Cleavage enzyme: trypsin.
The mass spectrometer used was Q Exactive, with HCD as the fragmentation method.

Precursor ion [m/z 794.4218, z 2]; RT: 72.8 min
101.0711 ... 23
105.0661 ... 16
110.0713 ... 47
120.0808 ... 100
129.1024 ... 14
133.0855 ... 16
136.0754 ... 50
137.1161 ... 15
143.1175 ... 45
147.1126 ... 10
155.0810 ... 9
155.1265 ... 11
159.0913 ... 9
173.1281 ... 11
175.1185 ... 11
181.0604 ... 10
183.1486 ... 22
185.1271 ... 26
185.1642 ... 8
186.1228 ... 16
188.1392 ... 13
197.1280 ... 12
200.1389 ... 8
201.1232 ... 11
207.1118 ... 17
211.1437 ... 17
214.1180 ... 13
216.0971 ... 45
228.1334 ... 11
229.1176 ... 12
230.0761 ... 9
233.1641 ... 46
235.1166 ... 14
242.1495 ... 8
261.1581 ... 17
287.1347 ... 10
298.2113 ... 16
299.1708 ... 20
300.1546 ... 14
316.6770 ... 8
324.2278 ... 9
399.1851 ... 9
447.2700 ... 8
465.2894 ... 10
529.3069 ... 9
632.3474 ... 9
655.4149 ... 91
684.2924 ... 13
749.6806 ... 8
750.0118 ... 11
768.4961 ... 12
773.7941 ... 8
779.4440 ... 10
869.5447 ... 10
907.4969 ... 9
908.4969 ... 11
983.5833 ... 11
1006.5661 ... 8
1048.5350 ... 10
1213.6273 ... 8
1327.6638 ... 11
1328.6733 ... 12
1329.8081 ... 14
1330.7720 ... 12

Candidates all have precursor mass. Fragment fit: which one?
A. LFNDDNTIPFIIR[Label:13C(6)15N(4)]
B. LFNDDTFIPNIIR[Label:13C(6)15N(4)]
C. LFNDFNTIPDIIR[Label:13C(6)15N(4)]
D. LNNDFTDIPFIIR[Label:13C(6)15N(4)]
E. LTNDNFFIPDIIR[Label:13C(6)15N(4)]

The answer is A, LFNDDNTIPFIIR[Label:13C(6)15N(4)].

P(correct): 99%
Assignments:
F immonium	120.08
y1	185.13
a2	233.16
b2	261.16
y2	298.21
y5	655.41
y6	768.50
y7	869.54
y8	983.58
y10	1213.63
y11	1327.66
y11 isotope	1328.67